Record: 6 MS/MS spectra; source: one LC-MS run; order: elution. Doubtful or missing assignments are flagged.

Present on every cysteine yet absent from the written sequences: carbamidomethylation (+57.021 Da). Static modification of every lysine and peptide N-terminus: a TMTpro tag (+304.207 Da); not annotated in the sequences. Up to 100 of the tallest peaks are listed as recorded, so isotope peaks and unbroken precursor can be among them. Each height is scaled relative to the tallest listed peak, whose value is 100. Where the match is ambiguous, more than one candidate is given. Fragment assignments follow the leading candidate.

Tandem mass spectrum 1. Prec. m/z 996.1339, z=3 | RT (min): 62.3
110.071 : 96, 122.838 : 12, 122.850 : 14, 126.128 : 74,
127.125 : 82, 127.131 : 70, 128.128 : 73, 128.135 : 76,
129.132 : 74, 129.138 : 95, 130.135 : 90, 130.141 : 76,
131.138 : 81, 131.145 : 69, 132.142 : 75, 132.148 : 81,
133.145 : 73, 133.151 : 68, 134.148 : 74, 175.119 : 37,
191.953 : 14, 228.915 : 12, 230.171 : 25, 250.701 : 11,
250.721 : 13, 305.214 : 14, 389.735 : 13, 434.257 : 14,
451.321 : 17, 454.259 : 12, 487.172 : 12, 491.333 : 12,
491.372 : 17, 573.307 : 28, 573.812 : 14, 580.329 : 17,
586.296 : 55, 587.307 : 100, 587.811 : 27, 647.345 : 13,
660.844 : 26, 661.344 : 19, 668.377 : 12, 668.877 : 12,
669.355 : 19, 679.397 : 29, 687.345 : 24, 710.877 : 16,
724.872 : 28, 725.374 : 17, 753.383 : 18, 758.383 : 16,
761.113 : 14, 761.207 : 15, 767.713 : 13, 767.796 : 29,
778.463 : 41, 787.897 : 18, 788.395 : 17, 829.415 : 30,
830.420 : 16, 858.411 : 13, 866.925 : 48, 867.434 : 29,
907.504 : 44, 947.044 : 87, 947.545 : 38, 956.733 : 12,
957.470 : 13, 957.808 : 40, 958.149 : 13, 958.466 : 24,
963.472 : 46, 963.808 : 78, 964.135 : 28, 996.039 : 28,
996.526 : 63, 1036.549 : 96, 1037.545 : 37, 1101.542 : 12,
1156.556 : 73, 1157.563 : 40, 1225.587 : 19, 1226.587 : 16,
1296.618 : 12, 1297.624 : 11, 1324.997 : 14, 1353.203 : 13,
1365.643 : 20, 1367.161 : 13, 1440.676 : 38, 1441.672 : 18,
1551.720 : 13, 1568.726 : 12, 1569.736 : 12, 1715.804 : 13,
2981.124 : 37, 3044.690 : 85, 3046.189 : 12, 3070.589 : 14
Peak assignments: 175.119 [y1], 586.296 [y6], 687.345 [y7], 758.383 [y8], 829.415 [y9], 958.466 [y10], 1156.556 [y12], 580.329 [b3], 679.397 [b4], 778.463 [b5], 907.504 [b6], 1036.549 [b7], 587.307 [b8^2], 660.844 [b9^2], 724.872 [b10^2], 753.383 [b11^2], 1225.587 [y13-H3PO4], 1296.618 [y14-H3PO4], 1440.676 [y16-H3PO4], 1568.726 [y17-H3PO4], 1715.804 [y18-H3PO4], 858.411 [y18-H3PO4^2], 787.897 [b12-H2O^2], 866.925 [b14-H3PO4^2], 1101.542 [b19-H3PO4^2], 963.472 [p-H3PO4^3], 110.071 [immonium H], 305.214 [cleaved tag], 126.128 [tag reporter], 127.125 [tag reporter], 127.131 [tag reporter], 128.128 [tag reporter], 128.135 [tag reporter], 129.132 [tag reporter], 129.138 [tag reporter], 130.135 [tag reporter], 130.141 [tag reporter], 131.138 [tag reporter], 131.145 [tag reporter], 132.142 [tag reporter], 132.148 [tag reporter], 133.145 [tag reporter], 133.151 [tag reporter], 134.148 [tag reporter], 587.811 [b8^2 iso1], 661.344 [b9^2 iso1], 725.374 [b10^2 iso1], 788.395 [b12-H2O^2 iso1], 830.420 [y9 iso1], 867.434 [b14-H3PO4^2 iso1], 963.808 [p-H3PO4^3 iso1], 964.135 [p-H3PO4^3 iso2], 1037.545 [b7 iso1], 1157.563 [y12 iso1], 1226.587 [y13-H3PO4 iso1], 1297.624 [y14-H3PO4 iso1], 1441.672 [y16-H3PO4 iso1], 1569.736 [y17-H3PO4 iso1]
Candidate: TSSVVEEHFQGSAS(+79.97)PTEAATPAAGDR
Chance of being right: 0.95
Also possible: none close

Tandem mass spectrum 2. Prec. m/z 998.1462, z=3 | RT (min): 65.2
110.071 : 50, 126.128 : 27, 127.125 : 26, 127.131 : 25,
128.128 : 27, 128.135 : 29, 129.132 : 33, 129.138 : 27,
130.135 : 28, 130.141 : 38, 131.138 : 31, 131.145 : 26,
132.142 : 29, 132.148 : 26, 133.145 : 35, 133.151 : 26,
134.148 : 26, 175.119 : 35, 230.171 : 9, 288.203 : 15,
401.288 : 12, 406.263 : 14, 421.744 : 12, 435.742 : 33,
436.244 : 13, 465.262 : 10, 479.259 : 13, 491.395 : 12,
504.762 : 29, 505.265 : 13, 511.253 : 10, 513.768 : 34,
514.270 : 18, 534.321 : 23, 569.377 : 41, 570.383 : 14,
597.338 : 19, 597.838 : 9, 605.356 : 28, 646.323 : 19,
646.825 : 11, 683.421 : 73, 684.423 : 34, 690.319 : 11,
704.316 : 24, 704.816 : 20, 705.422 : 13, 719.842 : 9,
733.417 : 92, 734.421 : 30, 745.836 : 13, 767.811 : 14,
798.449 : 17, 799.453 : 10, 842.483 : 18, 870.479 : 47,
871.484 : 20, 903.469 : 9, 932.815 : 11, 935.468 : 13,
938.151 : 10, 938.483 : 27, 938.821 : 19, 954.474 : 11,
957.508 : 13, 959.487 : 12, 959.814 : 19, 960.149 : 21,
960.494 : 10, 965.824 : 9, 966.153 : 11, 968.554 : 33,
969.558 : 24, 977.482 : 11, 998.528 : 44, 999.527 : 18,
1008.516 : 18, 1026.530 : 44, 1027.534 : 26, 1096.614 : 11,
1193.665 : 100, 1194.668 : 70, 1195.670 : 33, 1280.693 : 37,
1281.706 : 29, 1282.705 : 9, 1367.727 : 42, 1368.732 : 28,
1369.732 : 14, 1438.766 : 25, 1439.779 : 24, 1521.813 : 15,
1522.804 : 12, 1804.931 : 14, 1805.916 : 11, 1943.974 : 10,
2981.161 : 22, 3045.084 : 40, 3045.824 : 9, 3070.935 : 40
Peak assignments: 175.119 [y1], 288.203 [y2], 401.288 [y3], 569.377 [y5], 683.421 [y6], 798.449 [y7], 968.554 [y9], 1096.614 [y10], 1193.665 [y11], 597.338 [y11^2], 1280.693 [y12], 1367.727 [y13], 1438.766 [y14], 406.263 [b1], 534.321 [b2], 605.356 [b3], 733.417 [b4], 870.479 [b5], 435.742 [b5^2], 957.508 [b6], 479.259 [b6^2], 704.316 [b10^2], 1521.813 [y15-CH4SO], 1804.931 [y18-CH4SO], 1026.530 [b7-H3PO4], 513.768 [b7-H3PO4^2], 705.422 [a4], 842.483 [a5], 511.253 [int PQGLD], 110.071 [immonium H], 126.128 [tag reporter], 127.125 [tag reporter], 127.131 [tag reporter], 128.128 [tag reporter], 128.135 [tag reporter], 129.132 [tag reporter], 129.138 [tag reporter], 130.135 [tag reporter], 130.141 [tag reporter], 131.138 [tag reporter], 131.145 [tag reporter], 132.142 [tag reporter], 132.148 [tag reporter], 133.145 [tag reporter], 133.151 [tag reporter], 134.148 [tag reporter], 436.244 [b5^2 iso1], 514.270 [b7-H3PO4^2 iso1], 570.383 [y5 iso1], 597.838 [y11^2 iso1], 684.423 [y6 iso1], 704.816 [b10^2 iso1], 734.421 [b4 iso1], 799.453 [y7 iso1], 871.484 [b5 iso1], 969.558 [y9 iso1], 1027.534 [b7-H3PO4 iso1], 1194.668 [y11 iso1], 1195.670 [y11 iso2], 1281.706 [y12 iso1], 1282.705 [y12 iso2], 1368.732 [y13 iso1], 1369.732 [y13 iso2], 1439.779 [y14 iso1], 1522.804 [y15-CH4SO iso1]
Candidate: TQAQHSS(+79.97)PGEM(+15.99)ASSPQGLDNPALLR
Chance of being right: 0.99
Also possible: none close

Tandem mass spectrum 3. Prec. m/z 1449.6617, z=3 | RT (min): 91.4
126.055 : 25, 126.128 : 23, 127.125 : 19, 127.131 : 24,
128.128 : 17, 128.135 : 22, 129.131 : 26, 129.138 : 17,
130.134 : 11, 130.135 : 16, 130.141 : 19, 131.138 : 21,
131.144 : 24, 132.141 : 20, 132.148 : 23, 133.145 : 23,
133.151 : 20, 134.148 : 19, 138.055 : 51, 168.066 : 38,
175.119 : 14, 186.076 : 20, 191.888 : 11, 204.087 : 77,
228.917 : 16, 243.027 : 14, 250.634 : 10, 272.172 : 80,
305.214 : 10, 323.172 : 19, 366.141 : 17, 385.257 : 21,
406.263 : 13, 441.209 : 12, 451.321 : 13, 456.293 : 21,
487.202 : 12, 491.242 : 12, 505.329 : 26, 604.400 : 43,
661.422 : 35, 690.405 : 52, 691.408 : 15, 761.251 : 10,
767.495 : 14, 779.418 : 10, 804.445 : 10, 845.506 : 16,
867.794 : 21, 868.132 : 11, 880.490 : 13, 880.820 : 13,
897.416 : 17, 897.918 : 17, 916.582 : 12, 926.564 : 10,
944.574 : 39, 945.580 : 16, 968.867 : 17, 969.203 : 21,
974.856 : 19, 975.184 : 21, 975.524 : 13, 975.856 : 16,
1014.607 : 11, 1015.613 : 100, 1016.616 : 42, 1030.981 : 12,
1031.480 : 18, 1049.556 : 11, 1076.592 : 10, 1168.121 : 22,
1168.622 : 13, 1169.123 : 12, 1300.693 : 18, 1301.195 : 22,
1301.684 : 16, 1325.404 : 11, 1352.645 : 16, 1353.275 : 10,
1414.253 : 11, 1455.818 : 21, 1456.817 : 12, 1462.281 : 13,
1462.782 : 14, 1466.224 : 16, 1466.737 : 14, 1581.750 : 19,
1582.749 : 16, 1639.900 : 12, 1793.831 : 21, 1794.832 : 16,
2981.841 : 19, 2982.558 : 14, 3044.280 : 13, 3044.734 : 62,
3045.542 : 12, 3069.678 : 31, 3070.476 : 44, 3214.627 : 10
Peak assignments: 175.119 [y1], 272.172 [y2], 385.257 [y3], 456.293 [y4], 690.405 [y6], 804.445 [y7], 1352.645 [y12], 1581.750 [y15], 1793.831 [y17], 897.416 [y17^2], 406.263 [b1], 505.329 [b2], 604.400 [b3], 661.422 [b4], 845.506 [b6], 944.574 [b7], 1015.613 [b8], 1455.818 [b13], 1639.900 [b15], 1030.981 [y20-H3PO4^2], 926.564 [b7-H2O], 916.582 [a7], 441.209 [int PGNTA], 305.214 [cleaved tag], 126.128 [tag reporter], 127.125 [tag reporter], 127.131 [tag reporter], 128.128 [tag reporter], 128.135 [tag reporter], 129.131 [tag reporter], 129.138 [tag reporter], 130.134 [tag reporter], 130.135 [tag reporter], 130.141 [tag reporter], 131.138 [tag reporter], 131.144 [tag reporter], 132.141 [tag reporter], 132.148 [tag reporter], 133.145 [tag reporter], 133.151 [tag reporter], 134.148 [tag reporter], 691.408 [y6 iso1], 897.918 [y17^2 iso1], 945.580 [b7 iso1], 1016.616 [b8 iso1], 1031.480 [y20-H3PO4^2 iso1], 1456.817 [b13 iso1], 1582.749 [y15 iso1], 1794.832 [y17 iso1]
Candidate: TVVGPSVAPGNTAPSPSS(+79.97)PTS(+79.97)PTPDGTASSEMNNPHAIPR
Chance of being right: 0.45
Also possible: TVVGPSVAPGNTAPSPS(+79.97)SPTS(+79.97)PTPDGTASSEMNNPHAIPR (prob. 0.15); TVVGPSVAPGNTAPSPSSPT(+79.97)S(+79.97)PTPDGTASSEMNNPHAIPR (prob. 0.10); TVVGPSVAPGNTAPSPSS(+79.97)PTSPT(+79.97)PDGTASSEMNNPHAIPR (prob. 0.10)
Same sequence; the site is what is uncertain.

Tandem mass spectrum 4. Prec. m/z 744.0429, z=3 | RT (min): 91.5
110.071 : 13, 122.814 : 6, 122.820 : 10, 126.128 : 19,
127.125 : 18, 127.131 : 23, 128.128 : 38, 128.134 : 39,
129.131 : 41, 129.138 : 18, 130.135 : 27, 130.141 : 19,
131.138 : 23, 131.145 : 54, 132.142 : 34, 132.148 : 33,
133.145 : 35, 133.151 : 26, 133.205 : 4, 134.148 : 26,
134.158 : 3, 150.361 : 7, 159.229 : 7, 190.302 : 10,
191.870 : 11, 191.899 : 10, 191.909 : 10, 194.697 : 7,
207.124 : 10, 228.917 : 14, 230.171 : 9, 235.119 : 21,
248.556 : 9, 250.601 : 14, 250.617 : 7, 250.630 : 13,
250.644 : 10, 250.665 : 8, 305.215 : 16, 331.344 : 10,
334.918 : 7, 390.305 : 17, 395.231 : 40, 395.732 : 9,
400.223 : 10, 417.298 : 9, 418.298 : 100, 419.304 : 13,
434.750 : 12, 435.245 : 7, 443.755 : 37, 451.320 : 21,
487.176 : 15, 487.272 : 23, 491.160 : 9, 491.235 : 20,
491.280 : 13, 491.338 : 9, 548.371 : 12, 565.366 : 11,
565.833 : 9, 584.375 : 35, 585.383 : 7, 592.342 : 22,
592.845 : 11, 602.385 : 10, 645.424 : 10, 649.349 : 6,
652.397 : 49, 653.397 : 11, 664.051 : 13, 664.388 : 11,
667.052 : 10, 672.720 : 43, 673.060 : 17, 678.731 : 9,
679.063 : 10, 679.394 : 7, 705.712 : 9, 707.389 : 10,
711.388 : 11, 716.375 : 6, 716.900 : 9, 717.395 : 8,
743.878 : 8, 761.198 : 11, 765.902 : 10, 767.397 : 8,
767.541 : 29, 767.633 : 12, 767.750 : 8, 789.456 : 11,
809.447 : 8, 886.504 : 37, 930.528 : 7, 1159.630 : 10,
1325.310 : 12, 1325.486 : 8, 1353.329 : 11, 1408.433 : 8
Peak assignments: 451.320 [y1], 565.366 [y2], 652.397 [y3], 789.456 [y4], 395.231 [y4^2], 886.504 [y5], 443.755 [y5^2], 487.272 [y6^2], 592.342 [y8^2], 418.298 [b1], 602.385 [b3], 434.750 [y5-H2O^2], 435.245 [y5-NH3^2], 584.375 [b3-H2O], 390.305 [a1], 711.388 [p-H3PO4^3], 207.124 [int PH-CO], 235.119 [int PH], 110.071 [immonium H], 305.215 [cleaved tag], 126.128 [tag reporter], 127.125 [tag reporter], 127.131 [tag reporter], 128.128 [tag reporter], 128.134 [tag reporter], 129.131 [tag reporter], 129.138 [tag reporter], 130.135 [tag reporter], 130.141 [tag reporter], 131.138 [tag reporter], 131.145 [tag reporter], 132.142 [tag reporter], 132.148 [tag reporter], 133.145 [tag reporter], 133.151 [tag reporter], 134.148 [tag reporter], 134.158 [tag reporter], 395.732 [y4^2 iso1], 419.304 [b1 iso1], 585.383 [b3-H2O iso1], 592.845 [y8^2 iso1], 653.397 [y3 iso1]
Candidate: LPSPT(+79.97)S(+79.97)PLSPHSNK
Chance of being right: 0.50
Also possible: LPS(+79.97)PTS(+79.97)PLSPHSNK (prob. 0.45)
Same sequence; the site is what is uncertain.

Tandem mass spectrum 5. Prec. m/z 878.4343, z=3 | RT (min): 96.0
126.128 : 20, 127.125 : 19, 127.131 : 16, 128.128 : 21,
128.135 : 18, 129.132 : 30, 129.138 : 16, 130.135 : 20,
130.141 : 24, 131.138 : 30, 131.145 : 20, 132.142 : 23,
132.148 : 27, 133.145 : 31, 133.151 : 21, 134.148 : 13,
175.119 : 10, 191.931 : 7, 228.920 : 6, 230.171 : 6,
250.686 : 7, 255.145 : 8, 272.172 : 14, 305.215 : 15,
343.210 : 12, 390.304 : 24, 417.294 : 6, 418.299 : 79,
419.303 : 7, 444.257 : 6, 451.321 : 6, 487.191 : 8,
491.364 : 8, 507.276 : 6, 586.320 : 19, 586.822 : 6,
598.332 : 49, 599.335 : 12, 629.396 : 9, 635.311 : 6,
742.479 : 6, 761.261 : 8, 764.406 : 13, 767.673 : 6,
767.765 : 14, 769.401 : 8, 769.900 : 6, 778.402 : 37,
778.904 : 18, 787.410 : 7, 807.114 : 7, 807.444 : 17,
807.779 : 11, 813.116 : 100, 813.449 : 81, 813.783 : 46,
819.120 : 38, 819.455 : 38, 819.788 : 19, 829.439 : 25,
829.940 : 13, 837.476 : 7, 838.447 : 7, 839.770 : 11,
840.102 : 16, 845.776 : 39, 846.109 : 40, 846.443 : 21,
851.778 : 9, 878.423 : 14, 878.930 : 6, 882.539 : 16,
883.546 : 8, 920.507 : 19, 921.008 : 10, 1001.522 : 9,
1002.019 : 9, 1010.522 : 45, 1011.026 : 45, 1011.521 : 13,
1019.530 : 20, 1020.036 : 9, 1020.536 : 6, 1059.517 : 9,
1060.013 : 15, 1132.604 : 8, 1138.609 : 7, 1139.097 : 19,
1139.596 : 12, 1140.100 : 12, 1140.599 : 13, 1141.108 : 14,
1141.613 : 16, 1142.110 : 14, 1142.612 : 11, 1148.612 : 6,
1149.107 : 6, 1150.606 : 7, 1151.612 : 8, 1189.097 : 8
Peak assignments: 175.119 [y1], 272.172 [y2], 343.210 [y3], 444.257 [y4], 598.332 [y6], 635.311 [y12^2], 418.299 [b1], 629.396 [b3], 742.479 [b4], 255.145 [y2-NH3], 764.406 [y8-H3PO4], 920.507 [y9-H3PO4], 586.320 [y12-H3PO4^2], 778.402 [y16-H3PO4^2], 1059.517 [y21-H3PO4^2], 882.539 [b6-H3PO4], 837.476 [b14-H3PO4^2], 390.304 [a1], 845.776 [p-H3PO4^3], 305.215 [cleaved tag], 126.128 [tag reporter], 127.125 [tag reporter], 127.131 [tag reporter], 128.128 [tag reporter], 128.135 [tag reporter], 129.132 [tag reporter], 129.138 [tag reporter], 130.135 [tag reporter], 130.141 [tag reporter], 131.138 [tag reporter], 131.145 [tag reporter], 132.142 [tag reporter], 132.148 [tag reporter], 133.145 [tag reporter], 133.151 [tag reporter], 134.148 [tag reporter], 419.303 [b1 iso1], 586.822 [y12-H3PO4^2 iso1], 599.335 [y6 iso1], 778.904 [y16-H3PO4^2 iso1], 846.109 [p-H3PO4^3 iso1], 846.443 [p-H3PO4^3 iso2], 883.546 [b6-H3PO4 iso1], 1060.013 [y21-H3PO4^2 iso1]
Candidate: LPNLAS(+79.97)PSAEGPPRPS(+79.97)PGTAPR
Chance of being right: 0.99
Also possible: none close

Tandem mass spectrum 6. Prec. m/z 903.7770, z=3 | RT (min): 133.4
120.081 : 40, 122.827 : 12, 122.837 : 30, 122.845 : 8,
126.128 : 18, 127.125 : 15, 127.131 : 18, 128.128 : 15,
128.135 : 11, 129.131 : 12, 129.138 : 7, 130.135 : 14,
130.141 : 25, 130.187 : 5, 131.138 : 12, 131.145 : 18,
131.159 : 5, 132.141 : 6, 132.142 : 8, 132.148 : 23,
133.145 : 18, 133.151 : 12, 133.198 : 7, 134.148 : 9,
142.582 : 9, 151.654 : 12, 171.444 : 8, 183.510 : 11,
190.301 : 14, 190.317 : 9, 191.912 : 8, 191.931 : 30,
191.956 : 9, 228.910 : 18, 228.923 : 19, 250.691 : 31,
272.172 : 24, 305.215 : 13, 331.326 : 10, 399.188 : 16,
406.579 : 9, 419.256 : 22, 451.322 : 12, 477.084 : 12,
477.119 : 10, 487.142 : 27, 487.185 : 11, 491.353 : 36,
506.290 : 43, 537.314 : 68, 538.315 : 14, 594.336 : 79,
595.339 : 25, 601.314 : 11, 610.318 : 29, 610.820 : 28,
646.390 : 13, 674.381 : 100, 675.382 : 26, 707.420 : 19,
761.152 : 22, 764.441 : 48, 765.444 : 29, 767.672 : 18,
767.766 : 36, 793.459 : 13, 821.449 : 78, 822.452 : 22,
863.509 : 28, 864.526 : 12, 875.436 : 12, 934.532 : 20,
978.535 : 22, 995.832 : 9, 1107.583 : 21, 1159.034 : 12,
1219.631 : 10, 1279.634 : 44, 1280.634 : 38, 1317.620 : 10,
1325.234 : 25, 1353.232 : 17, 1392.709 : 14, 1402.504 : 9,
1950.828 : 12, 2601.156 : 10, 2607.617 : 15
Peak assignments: 272.172 [y2], 537.314 [y5], 594.336 [y6], 707.420 [y7], 764.441 [y8], 863.509 [y9], 978.535 [y10], 1107.583 [y11], 1279.634 [y13], 1392.709 [y14], 419.256 [b1], 506.290 [b2], 674.381 [b4], 821.449 [b5], 934.532 [b6], 1219.631 [b9-H3PO4], 793.459 [a5], 120.081 [immonium F], 305.215 [cleaved tag], 126.128 [tag reporter], 127.125 [tag reporter], 127.131 [tag reporter], 128.128 [tag reporter], 128.135 [tag reporter], 129.131 [tag reporter], 129.138 [tag reporter], 130.135 [tag reporter], 130.141 [tag reporter], 131.138 [tag reporter], 131.145 [tag reporter], 132.141 [tag reporter], 132.142 [tag reporter], 132.148 [tag reporter], 133.145 [tag reporter], 133.151 [tag reporter], 134.148 [tag reporter], 538.315 [y5 iso1], 595.339 [y6 iso1], 675.382 [b4 iso1], 765.444 [y8 iso1], 822.452 [b5 iso1], 1280.634 [y13 iso1]
Candidate: NSPAFLS(+79.97)TDLGDEDVGLGPPAPR
Chance of being right: 0.85
Also possible: NSPAFLST(+79.97)DLGDEDVGLGPPAPR (prob. 0.15)
Same sequence; the site is what is uncertain.

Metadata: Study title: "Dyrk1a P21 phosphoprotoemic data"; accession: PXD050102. The material is from Mus musculus. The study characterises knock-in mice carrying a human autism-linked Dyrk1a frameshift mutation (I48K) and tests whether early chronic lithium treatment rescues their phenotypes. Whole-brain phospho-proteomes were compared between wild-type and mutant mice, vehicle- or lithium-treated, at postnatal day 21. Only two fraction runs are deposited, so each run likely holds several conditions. Sample details: material: whole brain; time: postnatal day 21; extract: phosphopeptide immunoaffinity enrichment. Protein cleavage by trypsin. Tandem mass spectra were obtained on Orbitrap Fusion by means of HCD fragmentation.